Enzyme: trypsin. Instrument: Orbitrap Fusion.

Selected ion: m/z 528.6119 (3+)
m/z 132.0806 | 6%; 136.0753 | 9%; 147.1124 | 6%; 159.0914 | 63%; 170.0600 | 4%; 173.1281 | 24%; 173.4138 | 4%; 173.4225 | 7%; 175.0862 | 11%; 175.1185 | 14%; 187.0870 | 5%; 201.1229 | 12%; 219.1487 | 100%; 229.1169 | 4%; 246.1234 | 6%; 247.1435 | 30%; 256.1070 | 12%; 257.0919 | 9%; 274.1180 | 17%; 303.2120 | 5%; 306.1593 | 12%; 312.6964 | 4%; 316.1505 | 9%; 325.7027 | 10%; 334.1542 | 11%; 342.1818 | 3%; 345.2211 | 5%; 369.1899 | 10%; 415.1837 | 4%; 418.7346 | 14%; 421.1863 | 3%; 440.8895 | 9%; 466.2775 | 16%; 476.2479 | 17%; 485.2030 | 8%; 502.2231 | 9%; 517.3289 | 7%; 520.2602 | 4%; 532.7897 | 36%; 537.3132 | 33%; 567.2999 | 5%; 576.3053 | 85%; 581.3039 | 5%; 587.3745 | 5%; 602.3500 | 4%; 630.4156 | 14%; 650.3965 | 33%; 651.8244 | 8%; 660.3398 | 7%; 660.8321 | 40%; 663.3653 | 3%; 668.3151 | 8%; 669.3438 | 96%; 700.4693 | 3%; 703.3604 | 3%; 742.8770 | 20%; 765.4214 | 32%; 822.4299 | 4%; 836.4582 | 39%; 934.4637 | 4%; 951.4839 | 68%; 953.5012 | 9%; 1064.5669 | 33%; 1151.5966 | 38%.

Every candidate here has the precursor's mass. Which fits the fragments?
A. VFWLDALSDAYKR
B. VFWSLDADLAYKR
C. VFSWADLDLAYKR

B; VFWSLDADLAYKR. Matches among the b and y ions: 9 for A, 19 for B and 13 for C.

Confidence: 99%
Ions assigned: imm. Y 136.0753 | imm. W 159.0914 | int SL-28 173.1281 | y1 175.1185 | int SL 201.1229 | a2 219.1487 | int LD 229.1169 | int WS-28 246.1234 | b2 247.1435 | int WS-18 256.1070 | int WS 274.1180 | y2 303.2120 | int FW-28 306.1593 | int SLD 316.1505 | y5^2 325.7027 | int FW 334.1542 | int LDAD 415.1837 | y7^2 418.7346 | int FWS 421.1863 | y3 466.2775 | y8^2 476.2479 | b4 520.2602 | y9^2 532.7897 | y4 537.3132 | y10-18^2 567.2999 | y10^2 576.3053 | y5 650.3965 | y11-18^2 660.3398 | y11-17^2 660.8321 | y11^2 669.3438 | y12^2 742.8770 | y6 765.4214 | y7 836.4582 | y8-17 934.4637 | y8 951.4839 | y9 1064.5669 | y10 1151.5966